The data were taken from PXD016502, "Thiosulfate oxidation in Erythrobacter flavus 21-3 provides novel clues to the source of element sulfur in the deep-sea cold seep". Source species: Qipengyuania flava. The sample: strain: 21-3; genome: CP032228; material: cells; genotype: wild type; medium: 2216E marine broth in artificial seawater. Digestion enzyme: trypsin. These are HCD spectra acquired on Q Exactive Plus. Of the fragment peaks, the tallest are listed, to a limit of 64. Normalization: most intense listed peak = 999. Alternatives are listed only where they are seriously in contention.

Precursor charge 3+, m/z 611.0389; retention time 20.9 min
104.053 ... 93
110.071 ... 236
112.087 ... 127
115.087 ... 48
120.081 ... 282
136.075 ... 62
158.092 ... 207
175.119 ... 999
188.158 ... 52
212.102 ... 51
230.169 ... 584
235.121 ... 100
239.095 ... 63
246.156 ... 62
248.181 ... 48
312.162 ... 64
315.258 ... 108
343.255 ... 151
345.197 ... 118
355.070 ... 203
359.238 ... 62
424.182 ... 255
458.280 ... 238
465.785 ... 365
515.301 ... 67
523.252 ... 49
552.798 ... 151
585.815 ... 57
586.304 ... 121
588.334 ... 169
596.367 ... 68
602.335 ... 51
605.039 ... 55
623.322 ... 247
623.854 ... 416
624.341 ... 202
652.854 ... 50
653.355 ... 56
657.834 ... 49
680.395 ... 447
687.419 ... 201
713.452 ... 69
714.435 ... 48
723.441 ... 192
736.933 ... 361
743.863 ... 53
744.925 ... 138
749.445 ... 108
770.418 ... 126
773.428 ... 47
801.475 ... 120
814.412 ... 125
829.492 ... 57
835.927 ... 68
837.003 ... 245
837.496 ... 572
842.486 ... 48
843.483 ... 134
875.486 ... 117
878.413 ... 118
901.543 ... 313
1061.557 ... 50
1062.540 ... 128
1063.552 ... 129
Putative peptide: [+229.1629]-LDK[+229.1629]DTSGALLIAR (almost certain, 99%)
Elemental formula: C75[13C]8H145N19[15N]2O24
Calculated mass: 1830.0980 Da
Mass error: -1.7 ppm
Bonds covered: 9 of 12
Labelled peaks:
104.053 ... 93 unassigned
110.071 ... 236 unassigned
112.087 ... 127 Imm-R-NH3
115.087 ... 48 unassigned
120.081 ... 282 unassigned
136.075 ... 62 unassigned
158.092 ... 207 y1-NH3
175.119 ... 999 y1
188.158 ... 52 unassigned
212.102 ... 51 unassigned
230.169 ... 584 cleaved tag
235.121 ... 100 unassigned
239.095 ... 63 unassigned
246.156 ... 62 y2
248.181 ... 48 unassigned
312.162 ... 64 unassigned
315.258 ... 108 a1
343.255 ... 151 b1
345.197 ... 118 unassigned
355.070 ... 203 unassigned
359.238 ... 62 y3
424.182 ... 255 unassigned
458.280 ... 238 b2
465.785 ... 365 b4(2+)
515.301 ... 67 unassigned
523.252 ... 49 unassigned
552.798 ... 151 unassigned
585.815 ... 57 unassigned
586.304 ... 121 unassigned
588.334 ... 169 b7(2+)
596.367 ... 68 unassigned
602.335 ... 51 unassigned
605.039 ... 55 prec-H2O(3+)
623.322 ... 247 unassigned
623.854 ... 416 b8(2+)
624.341 ... 202 unassigned
652.854 ... 50 unassigned
653.355 ... 56 unassigned
657.834 ... 49 unassigned
680.395 ... 447 b9(2+)
687.419 ... 201 y11(2+)
713.452 ... 69 unassigned
714.435 ... 48 unassigned
723.441 ... 192 unassigned
736.933 ... 361 b10(2+)
743.863 ... 53 unassigned
744.925 ... 138 y12(2+)
749.445 ... 108 unassigned
770.418 ... 126 unassigned
773.428 ... 47 unassigned
801.475 ... 120 unassigned
814.412 ... 125 unassigned
829.492 ... 57 unassigned
835.927 ... 68 unassigned
837.003 ... 245 unassigned
837.496 ... 572 unassigned
842.486 ... 48 unassigned
843.483 ... 134 unassigned
875.486 ... 117 unassigned
878.413 ... 118 unassigned
901.543 ... 313 y9
1061.557 ... 50 unassigned
1062.540 ... 128 unassigned
1063.552 ... 129 unassigned